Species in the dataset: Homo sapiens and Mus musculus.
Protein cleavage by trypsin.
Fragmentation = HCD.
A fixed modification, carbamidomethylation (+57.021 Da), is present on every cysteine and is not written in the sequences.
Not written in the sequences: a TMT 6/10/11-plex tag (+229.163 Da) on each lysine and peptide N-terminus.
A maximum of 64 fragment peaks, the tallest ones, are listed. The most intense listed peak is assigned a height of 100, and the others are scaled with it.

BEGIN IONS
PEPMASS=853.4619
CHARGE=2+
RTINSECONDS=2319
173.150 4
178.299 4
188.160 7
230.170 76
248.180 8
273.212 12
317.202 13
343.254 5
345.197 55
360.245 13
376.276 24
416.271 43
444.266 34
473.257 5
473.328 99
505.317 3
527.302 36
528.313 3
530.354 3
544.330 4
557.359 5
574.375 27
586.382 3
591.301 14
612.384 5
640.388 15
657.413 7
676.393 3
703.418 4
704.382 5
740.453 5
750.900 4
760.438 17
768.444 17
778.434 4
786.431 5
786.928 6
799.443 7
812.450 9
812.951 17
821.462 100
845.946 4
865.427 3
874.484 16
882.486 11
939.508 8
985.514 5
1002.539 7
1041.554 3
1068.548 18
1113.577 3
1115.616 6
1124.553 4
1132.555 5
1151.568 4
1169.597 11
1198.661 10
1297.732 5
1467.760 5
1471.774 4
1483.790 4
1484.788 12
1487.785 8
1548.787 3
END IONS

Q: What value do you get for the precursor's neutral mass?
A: Taking the proton mass 1.00728 off the m/z and then multiplying by 2 gives 1704.909 Da.

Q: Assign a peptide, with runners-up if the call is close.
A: DVM(ox)LQNGETPK
ID confidence: 0.99

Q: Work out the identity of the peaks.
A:
- 230.170: intact tag
- 317.202: a1
- 345.197: b1
- 376.276: y1
- 416.271: a2
- 444.266: b2
- 473.328: y2
- 527.302: b3-CH4SO
- 574.375: y3
- 591.301: b3
- 640.388: b4-CH4SO
- 676.393: a4
- 703.418: y4
- 704.382: b4
- 760.438: y5
- 768.444: b5-CH4SO
- 821.462: precursor-CH4SO++
- 874.484: y6
- 882.486: b6-CH4SO
- 939.508: b7-CH4SO
- 1002.539: y7
- 1068.548: b8-CH4SO
- 1115.616: y8
- 1132.555: b8
- 1169.597: b9-CH4SO
- 1198.661: y9-CH4SO
- 1297.732: y10-CH4SO

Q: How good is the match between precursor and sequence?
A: Using the theoretical m/z of 853.4634, one obtains an error of -1.7 ppm.

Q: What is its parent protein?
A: Chromodomain-helicase-DNA-binding protein 4 (Chd4, Q6PDQ2, Mus musculus), residues 1674 to 1684.

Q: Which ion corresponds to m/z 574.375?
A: The peak at m/z 574.375 comes from y3, that is, the last 3 residues (TPK), charge 1+.

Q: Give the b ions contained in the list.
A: b1, b2, b3, b4 and b8.